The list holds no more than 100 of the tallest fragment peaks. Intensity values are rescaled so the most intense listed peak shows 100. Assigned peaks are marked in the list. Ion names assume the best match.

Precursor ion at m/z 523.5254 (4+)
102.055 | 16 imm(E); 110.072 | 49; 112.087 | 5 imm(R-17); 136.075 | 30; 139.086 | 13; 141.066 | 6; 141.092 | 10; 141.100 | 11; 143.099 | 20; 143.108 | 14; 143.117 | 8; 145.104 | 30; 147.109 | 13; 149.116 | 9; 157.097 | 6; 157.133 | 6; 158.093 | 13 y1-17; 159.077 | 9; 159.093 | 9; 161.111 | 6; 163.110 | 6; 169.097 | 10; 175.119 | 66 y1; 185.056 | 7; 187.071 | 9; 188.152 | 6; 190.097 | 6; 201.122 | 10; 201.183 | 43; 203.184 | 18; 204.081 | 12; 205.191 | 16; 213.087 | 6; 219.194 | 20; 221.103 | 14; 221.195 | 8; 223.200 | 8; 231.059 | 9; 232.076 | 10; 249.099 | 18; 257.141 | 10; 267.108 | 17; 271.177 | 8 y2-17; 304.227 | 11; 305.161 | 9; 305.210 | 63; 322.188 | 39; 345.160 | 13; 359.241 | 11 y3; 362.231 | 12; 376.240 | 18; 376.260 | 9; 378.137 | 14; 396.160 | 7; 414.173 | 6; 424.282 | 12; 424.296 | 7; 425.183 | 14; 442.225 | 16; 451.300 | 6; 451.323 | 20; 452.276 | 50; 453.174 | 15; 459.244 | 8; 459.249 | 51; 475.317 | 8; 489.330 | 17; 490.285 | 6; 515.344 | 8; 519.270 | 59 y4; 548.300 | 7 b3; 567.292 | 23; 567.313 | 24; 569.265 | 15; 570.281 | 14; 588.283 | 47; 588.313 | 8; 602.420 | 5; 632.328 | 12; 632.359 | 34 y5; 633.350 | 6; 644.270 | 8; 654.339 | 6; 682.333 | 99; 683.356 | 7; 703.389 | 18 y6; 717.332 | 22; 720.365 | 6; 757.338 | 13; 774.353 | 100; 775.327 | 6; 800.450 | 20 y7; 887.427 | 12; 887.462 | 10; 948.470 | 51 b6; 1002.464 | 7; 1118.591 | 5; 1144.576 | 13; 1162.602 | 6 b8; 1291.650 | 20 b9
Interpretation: (+304.21)-AGDREDITEPAIC(+57.02)ALR, probability 99%
Chemical formula: C80[13C]7H147N26[15N]O30S
Monoisotopic mass: 2090.0733 Da
Explained intensity: 19%
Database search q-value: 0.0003
From protein: Catenin beta 1 (CTNNB1, A0ABI7WMP4)
Protein positions: 456-471
Species: Felis catus

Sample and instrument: The sample was sourced from Felis catus. Recorded for this sample: time: 7 days post-infection. Enzyme: trypsin. Spectra from TripleTOF 5600.